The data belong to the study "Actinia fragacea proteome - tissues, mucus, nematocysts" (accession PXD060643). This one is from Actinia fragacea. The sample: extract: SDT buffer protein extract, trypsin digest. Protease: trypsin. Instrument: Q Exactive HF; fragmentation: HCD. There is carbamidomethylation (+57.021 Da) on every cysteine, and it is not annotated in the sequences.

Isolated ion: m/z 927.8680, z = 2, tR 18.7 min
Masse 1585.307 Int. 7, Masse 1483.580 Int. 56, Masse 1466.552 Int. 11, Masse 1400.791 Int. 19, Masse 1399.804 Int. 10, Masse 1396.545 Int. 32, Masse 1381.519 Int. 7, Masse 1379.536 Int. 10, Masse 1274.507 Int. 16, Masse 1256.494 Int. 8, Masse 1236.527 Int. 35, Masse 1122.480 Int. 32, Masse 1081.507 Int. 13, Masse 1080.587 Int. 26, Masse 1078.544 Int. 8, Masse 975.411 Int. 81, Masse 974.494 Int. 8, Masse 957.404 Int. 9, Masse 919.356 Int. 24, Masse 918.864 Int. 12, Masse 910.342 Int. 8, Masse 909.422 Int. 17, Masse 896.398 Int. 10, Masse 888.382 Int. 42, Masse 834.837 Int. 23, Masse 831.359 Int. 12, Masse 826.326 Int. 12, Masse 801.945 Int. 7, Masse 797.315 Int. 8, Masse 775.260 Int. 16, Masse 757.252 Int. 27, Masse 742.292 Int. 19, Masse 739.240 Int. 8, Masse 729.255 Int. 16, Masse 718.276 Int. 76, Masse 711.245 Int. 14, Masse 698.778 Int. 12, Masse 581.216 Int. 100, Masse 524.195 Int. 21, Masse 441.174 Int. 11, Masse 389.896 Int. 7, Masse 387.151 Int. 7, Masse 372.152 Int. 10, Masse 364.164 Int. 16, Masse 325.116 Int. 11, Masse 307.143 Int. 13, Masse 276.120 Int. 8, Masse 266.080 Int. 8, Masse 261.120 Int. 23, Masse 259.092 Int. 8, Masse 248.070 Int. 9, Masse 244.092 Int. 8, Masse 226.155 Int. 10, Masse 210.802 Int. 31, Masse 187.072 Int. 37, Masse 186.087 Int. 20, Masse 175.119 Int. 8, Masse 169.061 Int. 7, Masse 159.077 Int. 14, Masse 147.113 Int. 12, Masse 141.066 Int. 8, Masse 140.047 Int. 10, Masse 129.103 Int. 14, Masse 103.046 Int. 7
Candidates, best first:
* GEGQSCNFSGLHGCGCK (99%)
Mods: only the fixed ones; Molecular formula: C72H111N25O27S3; Explained intensity: 69%; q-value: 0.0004; Order not fixed by the main ion series: G1-E2
Fragment ions: 581.216 y5, 975.411 y9, 718.276 y6, 1483.580 y13, 888.382 y8, 187.072 b2, 1236.527 y11, 1122.480 y10, 1396.545 y12, 919.356 p-NH3(2+), 834.837 y15(2+), 524.195 y4, 186.087 int GQ, 742.292 y13(2+), 1274.507 b12, 364.164 y3, 129.103 y1-H2O, 159.077 a2, 307.143 y2, 147.113 y1, 831.359 y7, 698.778 y12(2+), 918.864 p-H2O(2+), 826.326 y15-NH3(2+), 1466.552 y13-NH3, 441.174 b5-H2O, 372.152 b4, 1379.536 y12-NH3, 248.070 int SC, 957.404 y9-H2O, 1256.494 b12-H2O, 797.315 y14-H2O(2+), 244.092 b3, 169.061 b2-H2O